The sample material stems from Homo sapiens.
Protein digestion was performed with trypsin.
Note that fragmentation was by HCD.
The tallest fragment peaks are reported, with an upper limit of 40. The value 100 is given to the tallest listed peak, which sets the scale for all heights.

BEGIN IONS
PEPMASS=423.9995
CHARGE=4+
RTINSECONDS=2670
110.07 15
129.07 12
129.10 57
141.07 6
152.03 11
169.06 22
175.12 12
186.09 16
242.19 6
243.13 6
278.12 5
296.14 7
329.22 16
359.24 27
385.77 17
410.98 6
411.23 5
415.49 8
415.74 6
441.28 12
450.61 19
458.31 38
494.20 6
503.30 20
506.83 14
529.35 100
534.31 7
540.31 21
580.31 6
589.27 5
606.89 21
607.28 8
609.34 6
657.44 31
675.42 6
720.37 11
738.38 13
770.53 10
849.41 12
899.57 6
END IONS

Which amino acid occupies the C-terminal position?
That is arginine (R).

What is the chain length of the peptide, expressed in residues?
16 residues in total.

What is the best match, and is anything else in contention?
1. GQSAHSLLEIKAVALR - 99%

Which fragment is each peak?
y5 (529.35), y4 (458.31), y6 (657.44), y3 (359.24), b2-NH3 (169.06), y11++ (606.89), y14+++ (503.30), y12+++ (450.61), y7++ (385.77), y6++ (329.22), b2 (186.09), imm H (110.07), y9++ (506.83), y4-NH3 (441.28), y1 (175.12), y7 (770.53), int. SAH (296.14), int. LE (243.13), b12-H2O++ (609.34), y12++ (675.42), y8 (899.57), int. IK (242.19), int. SAH-H2O (278.12)

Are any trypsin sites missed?
Yes, 1; the enzyme did not cut after K11.